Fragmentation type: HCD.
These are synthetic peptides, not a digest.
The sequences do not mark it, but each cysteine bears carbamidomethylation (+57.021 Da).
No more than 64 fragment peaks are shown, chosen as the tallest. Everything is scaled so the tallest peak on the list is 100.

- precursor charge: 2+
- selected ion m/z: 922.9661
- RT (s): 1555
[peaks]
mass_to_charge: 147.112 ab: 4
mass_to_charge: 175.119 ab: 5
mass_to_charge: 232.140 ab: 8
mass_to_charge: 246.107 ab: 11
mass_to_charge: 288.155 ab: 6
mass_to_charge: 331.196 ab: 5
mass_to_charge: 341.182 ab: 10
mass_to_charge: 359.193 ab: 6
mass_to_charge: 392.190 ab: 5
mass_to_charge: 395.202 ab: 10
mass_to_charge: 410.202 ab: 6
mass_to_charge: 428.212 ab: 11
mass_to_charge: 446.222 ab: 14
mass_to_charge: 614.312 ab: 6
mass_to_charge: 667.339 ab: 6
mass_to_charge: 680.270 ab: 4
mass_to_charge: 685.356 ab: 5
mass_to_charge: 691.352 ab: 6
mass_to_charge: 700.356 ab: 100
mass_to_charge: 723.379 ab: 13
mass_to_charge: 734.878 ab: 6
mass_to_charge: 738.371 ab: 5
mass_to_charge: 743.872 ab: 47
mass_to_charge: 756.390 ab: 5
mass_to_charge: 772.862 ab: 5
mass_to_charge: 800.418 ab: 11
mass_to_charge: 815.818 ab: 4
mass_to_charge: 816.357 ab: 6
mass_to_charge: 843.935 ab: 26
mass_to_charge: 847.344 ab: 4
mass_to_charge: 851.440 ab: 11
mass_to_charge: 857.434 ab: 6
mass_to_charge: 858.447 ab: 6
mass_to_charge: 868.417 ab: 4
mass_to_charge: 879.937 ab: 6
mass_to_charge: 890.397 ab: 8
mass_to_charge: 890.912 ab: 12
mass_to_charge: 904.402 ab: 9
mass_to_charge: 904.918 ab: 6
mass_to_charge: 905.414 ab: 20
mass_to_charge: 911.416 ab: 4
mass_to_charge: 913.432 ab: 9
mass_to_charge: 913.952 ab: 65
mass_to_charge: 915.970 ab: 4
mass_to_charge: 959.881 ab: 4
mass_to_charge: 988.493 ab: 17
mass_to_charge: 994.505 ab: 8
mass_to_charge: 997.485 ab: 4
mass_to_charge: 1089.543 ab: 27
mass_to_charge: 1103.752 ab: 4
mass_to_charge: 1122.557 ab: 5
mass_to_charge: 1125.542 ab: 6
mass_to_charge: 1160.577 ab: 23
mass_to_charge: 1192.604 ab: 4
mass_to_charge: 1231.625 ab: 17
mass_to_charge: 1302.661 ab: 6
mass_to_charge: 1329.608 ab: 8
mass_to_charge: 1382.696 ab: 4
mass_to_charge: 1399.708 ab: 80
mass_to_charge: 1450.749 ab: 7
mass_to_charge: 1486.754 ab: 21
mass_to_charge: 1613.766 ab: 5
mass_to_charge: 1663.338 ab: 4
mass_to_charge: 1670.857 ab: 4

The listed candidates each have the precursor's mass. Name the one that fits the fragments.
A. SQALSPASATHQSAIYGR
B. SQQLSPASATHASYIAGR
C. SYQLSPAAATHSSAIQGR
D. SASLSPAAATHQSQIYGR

Final answer: D, SASLSPAAATHQSQIYGR. b and y ions that find a matching peak: 5 for A, 3 for B, 3 for C and 27 for D.

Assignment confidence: confident
Assignments: y1 175.119; y2 232.140; b3 246.107; internal SLS 288.155; a4 331.196; b4-18 341.182; b4 359.193; y3 395.202; b5-18 428.212; b5 446.222; b7 614.312; b8-18 667.339; b8 685.356; y13-18(2+) 691.352; y13(2+) 700.356; y6 723.379; y14-18(2+) 734.878; b9-18 738.371; y14(2+) 743.872; b9 756.390; y15(2+) 800.418; y16(2+) 843.935; y7 851.440; b10 857.434; p-18(2+) 913.952; y8 988.493; b11 994.505; y9 1089.543; b12 1122.557; y10 1160.577; y11 1231.625; y12 1302.661; y13-17 1382.696; y13 1399.708; b15 1450.749; y14 1486.754; b16 1613.766